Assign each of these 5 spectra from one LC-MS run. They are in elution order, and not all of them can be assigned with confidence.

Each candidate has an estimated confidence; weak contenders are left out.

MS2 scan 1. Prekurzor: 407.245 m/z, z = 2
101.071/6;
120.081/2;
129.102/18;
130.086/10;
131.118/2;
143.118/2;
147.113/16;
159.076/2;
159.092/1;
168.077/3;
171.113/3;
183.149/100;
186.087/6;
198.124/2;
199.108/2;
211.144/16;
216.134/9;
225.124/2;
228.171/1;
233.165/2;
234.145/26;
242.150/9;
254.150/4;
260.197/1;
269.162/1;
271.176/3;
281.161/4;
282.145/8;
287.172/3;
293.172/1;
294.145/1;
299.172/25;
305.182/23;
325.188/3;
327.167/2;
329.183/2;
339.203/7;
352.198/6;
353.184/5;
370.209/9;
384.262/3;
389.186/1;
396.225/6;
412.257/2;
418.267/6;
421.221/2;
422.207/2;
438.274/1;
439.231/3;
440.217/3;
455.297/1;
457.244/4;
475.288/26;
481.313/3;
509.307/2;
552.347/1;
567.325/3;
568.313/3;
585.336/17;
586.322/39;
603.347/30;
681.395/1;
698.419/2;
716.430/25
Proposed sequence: PLNASALK 80%; or another sequence or form 20%
Matched peaks: y1-18 = 129.102; y1-17 = 130.086; y1 = 147.113; int. AS = 159.076; a2 = 183.149; int. NA = 186.087; b2 = 211.144; y2 = 260.197; y6-18^2 = 293.172; int. LNA = 299.172; b3 = 325.188; b4 = 396.225; y4 = 418.267; y6-18 = 585.336; y6-17 = 586.322; y6 = 603.347; y7-18 = 698.419; y7 = 716.430

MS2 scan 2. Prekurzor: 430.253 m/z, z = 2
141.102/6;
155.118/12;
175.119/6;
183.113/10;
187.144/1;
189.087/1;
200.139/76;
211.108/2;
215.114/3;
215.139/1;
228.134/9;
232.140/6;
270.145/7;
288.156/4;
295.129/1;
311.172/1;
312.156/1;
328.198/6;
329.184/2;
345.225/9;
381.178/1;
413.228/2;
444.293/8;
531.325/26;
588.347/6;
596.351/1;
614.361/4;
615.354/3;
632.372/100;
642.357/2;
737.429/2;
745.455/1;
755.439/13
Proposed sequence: no peptide assigned

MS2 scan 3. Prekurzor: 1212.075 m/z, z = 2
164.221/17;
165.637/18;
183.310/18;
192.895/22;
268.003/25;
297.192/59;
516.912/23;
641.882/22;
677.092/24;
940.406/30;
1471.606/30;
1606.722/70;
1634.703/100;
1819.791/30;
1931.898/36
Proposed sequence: unidentified

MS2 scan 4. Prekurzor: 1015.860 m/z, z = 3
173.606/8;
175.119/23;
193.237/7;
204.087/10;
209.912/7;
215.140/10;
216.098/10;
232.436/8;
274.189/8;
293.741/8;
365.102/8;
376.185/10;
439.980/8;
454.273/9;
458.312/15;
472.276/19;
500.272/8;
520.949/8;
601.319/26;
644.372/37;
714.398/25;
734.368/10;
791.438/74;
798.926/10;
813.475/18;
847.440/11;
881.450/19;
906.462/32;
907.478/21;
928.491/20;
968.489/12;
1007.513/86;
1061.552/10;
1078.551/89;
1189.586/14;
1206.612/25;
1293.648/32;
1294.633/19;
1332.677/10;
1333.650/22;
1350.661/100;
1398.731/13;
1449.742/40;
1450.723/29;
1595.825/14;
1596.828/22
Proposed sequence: not identified

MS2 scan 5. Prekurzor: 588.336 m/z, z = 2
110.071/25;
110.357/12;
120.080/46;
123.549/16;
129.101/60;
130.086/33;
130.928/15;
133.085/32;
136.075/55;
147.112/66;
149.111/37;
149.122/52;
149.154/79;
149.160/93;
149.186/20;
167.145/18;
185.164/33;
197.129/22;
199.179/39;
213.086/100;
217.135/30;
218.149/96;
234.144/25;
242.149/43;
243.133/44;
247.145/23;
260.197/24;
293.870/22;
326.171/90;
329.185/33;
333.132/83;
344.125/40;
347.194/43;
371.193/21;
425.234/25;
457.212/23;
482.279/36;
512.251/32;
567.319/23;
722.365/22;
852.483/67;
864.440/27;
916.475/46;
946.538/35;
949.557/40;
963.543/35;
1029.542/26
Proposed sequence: unknown

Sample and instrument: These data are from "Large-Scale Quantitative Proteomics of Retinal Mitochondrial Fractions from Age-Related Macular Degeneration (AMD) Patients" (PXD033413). The sample was sourced from Homo sapiens. Recorded for this sample: material: retinal pigment epithelium, organelle-enriched fraction; clinical group: no AMD (Minnesota Grading System stage 1). Enzyme used for proteolysis: trypsin. Analysis was carried out on Orbitrap Fusion Lumos.